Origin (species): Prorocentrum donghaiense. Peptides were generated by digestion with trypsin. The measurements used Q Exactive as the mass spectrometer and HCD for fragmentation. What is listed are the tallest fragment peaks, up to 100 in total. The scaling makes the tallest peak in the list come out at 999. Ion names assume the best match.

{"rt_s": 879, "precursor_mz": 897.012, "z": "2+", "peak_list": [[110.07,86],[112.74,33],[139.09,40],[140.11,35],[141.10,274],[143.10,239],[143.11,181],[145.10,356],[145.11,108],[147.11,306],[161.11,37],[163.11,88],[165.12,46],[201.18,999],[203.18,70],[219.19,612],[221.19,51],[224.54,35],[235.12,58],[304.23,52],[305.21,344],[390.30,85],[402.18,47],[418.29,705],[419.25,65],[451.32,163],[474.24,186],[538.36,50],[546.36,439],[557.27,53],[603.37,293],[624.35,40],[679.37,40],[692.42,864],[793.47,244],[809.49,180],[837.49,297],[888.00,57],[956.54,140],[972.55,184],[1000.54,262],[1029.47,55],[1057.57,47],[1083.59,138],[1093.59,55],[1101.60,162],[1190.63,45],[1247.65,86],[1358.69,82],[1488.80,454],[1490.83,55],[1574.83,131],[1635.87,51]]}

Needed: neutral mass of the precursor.
1792.009 Da, obtained as 2 × (m/z − 1.00728).

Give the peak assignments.
y1 +K[+304.2054] = 451.32, y2 +S = 538.36, y4 +PG = 692.42, y5 +T = 793.47, y6 +Y = 956.54, y7 +H = 1093.59, y8 +P = 1190.63, y9 +G = 1247.65, b1 +[+304.2054]-I = 418.29, b2 +Q = 546.36, b3 +G = 603.37, b5 +PH = 837.49, b5(2+) = 419.25, b6 +Y = 1000.54, b7 +T = 1101.60, y10-NH3 = 1358.69, y10-H2O(2+) = 679.37, b7-H2O = 1083.59, a1 = 390.30, a5 = 809.49, a6 = 972.55, precursor-H2O(2+) = 888.00, PH internal = 235.12, HYT internal = 402.18, immonium H = 110.07, cleaved tag = 305.21

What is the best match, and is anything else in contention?
[+304.2054]-IQGPHYTPGSK[+304.2054]
ID confidence: 99%
Next best: none

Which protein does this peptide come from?
Tr-type G domain-containing protein (PCOR1329_LOCUS72743, A0ABN9X609, Prorocentrum cordatum), residues 385 to 395 (not unique: other genes encoding it, 7).